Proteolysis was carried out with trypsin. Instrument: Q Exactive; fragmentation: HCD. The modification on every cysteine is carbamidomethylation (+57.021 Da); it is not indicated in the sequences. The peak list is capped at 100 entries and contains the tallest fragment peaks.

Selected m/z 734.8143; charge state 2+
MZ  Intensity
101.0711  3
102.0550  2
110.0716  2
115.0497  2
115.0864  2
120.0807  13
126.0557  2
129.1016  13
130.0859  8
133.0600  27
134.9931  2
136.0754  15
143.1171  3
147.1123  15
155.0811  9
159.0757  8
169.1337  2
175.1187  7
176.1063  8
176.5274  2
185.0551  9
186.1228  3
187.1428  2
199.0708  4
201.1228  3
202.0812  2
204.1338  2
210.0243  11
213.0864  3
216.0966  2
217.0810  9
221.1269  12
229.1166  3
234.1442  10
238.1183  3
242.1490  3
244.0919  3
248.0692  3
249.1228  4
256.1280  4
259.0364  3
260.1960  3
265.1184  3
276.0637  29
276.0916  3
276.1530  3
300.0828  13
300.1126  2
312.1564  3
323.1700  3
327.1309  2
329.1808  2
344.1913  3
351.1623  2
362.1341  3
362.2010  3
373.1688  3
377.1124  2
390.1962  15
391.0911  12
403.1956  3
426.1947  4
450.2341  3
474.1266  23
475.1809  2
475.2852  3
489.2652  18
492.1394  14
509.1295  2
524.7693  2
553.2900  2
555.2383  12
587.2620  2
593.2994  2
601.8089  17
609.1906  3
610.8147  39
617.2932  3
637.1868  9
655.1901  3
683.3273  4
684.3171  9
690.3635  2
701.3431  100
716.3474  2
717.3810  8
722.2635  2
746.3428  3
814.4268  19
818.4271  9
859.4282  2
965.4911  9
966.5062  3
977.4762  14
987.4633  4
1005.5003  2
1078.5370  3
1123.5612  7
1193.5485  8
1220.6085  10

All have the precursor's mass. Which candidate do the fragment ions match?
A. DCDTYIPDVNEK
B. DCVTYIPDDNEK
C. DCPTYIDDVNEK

DCDTYIPDVNEK, option A.

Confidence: near certain
Marked peaks:
147.1123 y1
276.1530 y2
390.1962 y3
489.2652 y4
701.3431 y6
814.4268 y7
1078.5370 y9
276.0637 b2
391.0911 b3
492.1394 b4
129.1016 y1-H2O
130.0859 y1-NH3
373.1688 y3-NH3
587.2620 y5-NH3
683.3273 y6-H2O
684.3171 y6-NH3
474.1266 b4-H2O
637.1868 b5-H2O
248.0692 a2
199.0708 internal-DT-H2O
213.0864 internal-PD
216.0966 internal-NE-CO
217.0810 internal-DT
244.0919 internal-NE
265.1184 internal-TY
312.1564 internal-PDV
377.1124 internal-CDT
426.1947 internal-PDVN
555.2383 internal-PDVNE
102.0550 imm E
136.0754 imm Y